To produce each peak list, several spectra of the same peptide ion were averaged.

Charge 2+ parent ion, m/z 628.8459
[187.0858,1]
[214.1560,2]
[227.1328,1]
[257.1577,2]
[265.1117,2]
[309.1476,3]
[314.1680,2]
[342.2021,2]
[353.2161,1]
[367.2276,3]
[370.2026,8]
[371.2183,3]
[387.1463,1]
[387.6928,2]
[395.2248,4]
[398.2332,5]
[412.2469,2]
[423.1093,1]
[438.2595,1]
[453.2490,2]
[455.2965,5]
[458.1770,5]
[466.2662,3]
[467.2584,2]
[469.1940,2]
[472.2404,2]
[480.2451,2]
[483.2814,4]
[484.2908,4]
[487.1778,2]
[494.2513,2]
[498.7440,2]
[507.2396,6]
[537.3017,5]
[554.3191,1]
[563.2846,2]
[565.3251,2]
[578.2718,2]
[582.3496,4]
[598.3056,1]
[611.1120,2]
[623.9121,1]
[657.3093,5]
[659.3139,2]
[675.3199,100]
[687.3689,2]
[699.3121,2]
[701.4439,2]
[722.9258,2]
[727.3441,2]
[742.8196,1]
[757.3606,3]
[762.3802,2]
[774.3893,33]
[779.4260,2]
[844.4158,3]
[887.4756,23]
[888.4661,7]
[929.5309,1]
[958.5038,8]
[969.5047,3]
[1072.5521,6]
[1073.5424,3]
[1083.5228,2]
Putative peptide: ALNALVPASDSAK
Match probability: 99%
Close rivals: none in contention
Modifications: none
Calculated mass: 1255.6772 Da
Matched intensity: 74%
Assignments: 342.2021 -> a4 | 370.2026 -> b4 | 387.6928 -> y8^2 | 398.2332 -> int NALV | 412.2469 -> int LNAL | 455.2965 -> a5 | 458.1770 -> int PASDS | 466.2662 -> b5-NH3 | 483.2814 -> b5 | 507.2396 -> y5 | 565.3251 -> b6-NH3 | 578.2718 -> y6 | 582.3496 -> b6 | 657.3093 -> y7-H2O | 675.3199 -> y7 | 757.3606 -> y8-NH3 | 774.3893 -> y8 | 887.4756 -> y9 | 888.4661 -> y9 iso1 | 958.5038 -> y10 | 1072.5521 -> y11 | 1073.5424 -> y11 iso1

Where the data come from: The sample material stems from Zea mays. Frag. method: CID.